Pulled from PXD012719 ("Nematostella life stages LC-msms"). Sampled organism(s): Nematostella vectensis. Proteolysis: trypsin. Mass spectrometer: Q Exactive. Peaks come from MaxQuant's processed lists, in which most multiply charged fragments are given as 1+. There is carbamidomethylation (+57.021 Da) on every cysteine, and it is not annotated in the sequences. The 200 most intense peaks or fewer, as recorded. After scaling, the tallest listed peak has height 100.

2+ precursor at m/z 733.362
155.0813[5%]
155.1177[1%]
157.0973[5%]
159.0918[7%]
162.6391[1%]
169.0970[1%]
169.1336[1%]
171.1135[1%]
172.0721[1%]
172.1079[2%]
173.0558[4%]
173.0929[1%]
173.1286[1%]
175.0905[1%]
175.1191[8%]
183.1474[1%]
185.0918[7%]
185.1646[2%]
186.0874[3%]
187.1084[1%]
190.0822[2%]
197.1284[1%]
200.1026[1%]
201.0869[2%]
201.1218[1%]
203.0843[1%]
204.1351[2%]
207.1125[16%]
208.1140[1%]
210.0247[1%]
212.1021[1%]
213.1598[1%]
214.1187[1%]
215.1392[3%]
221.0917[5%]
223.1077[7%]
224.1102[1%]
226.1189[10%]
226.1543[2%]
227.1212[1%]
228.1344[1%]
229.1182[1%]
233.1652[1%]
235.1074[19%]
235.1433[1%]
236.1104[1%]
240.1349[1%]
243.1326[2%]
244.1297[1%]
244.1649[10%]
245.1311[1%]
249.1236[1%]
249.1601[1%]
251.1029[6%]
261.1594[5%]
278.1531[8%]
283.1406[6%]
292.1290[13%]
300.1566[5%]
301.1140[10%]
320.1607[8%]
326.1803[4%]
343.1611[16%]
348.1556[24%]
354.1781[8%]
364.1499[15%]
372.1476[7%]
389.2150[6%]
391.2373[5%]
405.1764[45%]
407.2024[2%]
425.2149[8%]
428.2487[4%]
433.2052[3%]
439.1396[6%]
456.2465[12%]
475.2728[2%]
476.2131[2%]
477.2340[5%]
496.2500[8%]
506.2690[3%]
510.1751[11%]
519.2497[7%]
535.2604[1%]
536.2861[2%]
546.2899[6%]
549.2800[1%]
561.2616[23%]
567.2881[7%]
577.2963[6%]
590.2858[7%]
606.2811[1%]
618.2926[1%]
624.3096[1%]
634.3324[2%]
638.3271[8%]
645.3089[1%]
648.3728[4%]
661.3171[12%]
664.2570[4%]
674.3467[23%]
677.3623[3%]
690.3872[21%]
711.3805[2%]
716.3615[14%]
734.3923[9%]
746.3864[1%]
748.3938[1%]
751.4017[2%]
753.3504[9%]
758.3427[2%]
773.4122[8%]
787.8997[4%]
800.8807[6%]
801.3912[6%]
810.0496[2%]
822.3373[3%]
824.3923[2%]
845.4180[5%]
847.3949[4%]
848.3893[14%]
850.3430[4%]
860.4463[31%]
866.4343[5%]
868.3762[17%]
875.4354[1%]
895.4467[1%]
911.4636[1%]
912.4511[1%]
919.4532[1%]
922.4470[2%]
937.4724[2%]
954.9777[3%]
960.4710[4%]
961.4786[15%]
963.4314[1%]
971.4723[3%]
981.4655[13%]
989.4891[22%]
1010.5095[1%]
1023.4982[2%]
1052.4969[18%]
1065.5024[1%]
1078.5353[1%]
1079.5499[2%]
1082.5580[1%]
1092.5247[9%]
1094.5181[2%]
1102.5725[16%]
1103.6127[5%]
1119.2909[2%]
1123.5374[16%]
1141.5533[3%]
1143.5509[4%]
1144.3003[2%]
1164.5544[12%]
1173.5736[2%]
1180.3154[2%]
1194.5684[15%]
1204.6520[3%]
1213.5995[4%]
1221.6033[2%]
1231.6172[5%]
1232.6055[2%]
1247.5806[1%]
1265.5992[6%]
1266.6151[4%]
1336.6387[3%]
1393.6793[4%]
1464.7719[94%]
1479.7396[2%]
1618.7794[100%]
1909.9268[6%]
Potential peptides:
  YAELESVLGDVDR, 99%
Elemental formula: C63H100N16O24 | Calculated monoisotopic mass: 1464.7096 Da | Explained intensity: 19% | Bonds covered: 9 of 12 | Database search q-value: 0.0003 | Species: Nematostella vectensis | Order not fixed by the main ion series: Y1-A2, G9-D10, V11-D12
Assigned peaks: 175.1191 = y1; 207.1125 = a2; 208.1140 = a2 13C; 235.1074 = b2; 236.1104 = b2 13C; 364.1499 = b3; 389.2150 = y3; 477.2340 = b4; 561.2616 = y5; 606.2811 = b5; 674.3467 = y6; 773.4122 = y7; 860.4463 = y8; 971.4723 = y9-H2O; 989.4891 = y9; 1102.5725 = y10; 1213.5995 = y11-H2O; 1231.6172 = y11